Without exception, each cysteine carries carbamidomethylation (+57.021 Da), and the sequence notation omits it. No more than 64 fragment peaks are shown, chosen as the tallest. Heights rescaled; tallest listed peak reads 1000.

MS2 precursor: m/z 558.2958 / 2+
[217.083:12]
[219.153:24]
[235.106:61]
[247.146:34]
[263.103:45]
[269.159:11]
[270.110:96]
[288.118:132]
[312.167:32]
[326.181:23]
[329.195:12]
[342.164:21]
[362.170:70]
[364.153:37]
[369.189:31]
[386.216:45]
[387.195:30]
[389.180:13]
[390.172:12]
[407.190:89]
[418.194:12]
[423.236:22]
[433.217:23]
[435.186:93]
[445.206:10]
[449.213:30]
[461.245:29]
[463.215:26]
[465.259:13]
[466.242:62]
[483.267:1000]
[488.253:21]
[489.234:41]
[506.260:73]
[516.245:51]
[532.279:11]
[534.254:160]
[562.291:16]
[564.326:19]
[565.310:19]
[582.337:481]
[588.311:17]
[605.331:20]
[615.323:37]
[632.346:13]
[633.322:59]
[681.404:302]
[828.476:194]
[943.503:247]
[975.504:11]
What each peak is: 329.195 = y3 +PGR | 386.216 = y4 +G | 483.267 = y5 +P | 582.337 = y6 +V | 681.404 = y7 +V | 828.476 = y8 +F | 943.503 = y9 +D | 288.118 = b3 +ATD | 435.186 = b4 +F | 534.254 = b5 +V | 633.322 = b6 +V | 312.167 = y3-NH3 | 369.189 = y4-NH3 | 466.242 = y5-NH3 | 565.310 = y6-NH3 | 270.110 = b3-H2O | 516.245 = b5-H2O | 615.323 = b6-H2O | 407.190 = a4 | 506.260 = a5 | 605.331 = a6 | 217.083 = int(TD) | 235.106 = int(DF-CO) | 247.146 = int(FV) | 263.103 = int(DF) | 362.170 = int(DFV) | 364.153 = int(TDF)
Leading candidate: ATDFVVPGPGR - 99%
Modifications: none; Formula: C50H78N14O15; Share of listed intensity explained: 89%; Bonds covered: 7 of 10; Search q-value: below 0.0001; Observed mass: 1114.577 Da; Order taken from the database: A1-T2, P9-R11

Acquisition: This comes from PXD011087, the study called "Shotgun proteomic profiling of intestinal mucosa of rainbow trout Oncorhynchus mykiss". Sample organism: Oncorhynchus mykiss. Recorded for this sample: material: posterior intestinal mucosa; treatment: Yersinia ruckeri biotype 2 (A7959-11) bath exposure; time: 3 days post exposure; extract: FASP tryptic digest. The protease here was trypsin. The mass spectrometer was TripleTOF 5600.